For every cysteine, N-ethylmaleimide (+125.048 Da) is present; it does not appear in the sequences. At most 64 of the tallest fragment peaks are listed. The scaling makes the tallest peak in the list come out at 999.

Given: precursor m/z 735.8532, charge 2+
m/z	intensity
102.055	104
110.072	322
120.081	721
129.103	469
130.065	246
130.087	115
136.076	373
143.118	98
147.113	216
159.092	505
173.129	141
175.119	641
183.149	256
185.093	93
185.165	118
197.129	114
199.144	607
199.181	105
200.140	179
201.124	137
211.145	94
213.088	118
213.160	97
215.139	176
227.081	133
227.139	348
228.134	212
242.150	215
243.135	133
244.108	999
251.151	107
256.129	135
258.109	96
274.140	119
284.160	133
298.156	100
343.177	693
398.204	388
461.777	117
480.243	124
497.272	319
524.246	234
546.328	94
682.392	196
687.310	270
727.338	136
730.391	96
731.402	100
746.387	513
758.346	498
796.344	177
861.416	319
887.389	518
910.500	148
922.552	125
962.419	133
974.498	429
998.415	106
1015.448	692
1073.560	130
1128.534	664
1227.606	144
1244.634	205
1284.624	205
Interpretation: WGVLQEAYSFDR - high, 99%
Mods: none; Calculated monoisotopic mass: 1469.6939 Da; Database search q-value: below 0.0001; Species: Drosophila melanogaster; Neutral mass: 1469.692 Da
Peak assignments:
244.11 b2+
120.08 immonium F
343.18 b3+
1015.45 y8+
1128.53 y9+
175.12 y1+
887.39 y7+
159.09 immonium W
758.35 y6+
136.08 immonium Y
687.31 y5+
524.25 y4+
242.15 internal-LQ
1284.62 y11+
1227.61 y10+
727.34 precursor-NH3++
185.17 internal-VL-CO
998.42 y8-NH3+
102.06 immonium E
213.16 internal-VL
258.11 internal-QE

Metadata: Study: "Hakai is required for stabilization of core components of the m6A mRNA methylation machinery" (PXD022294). The sample was sourced from Drosophila melanogaster. Recorded for this sample: strain: S2R+; material: cells; genotype: control knockdown (lacZ dsRNA). Protein cleavage by trypsin. Instrument: Q Exactive Plus; fragmentation: HCD.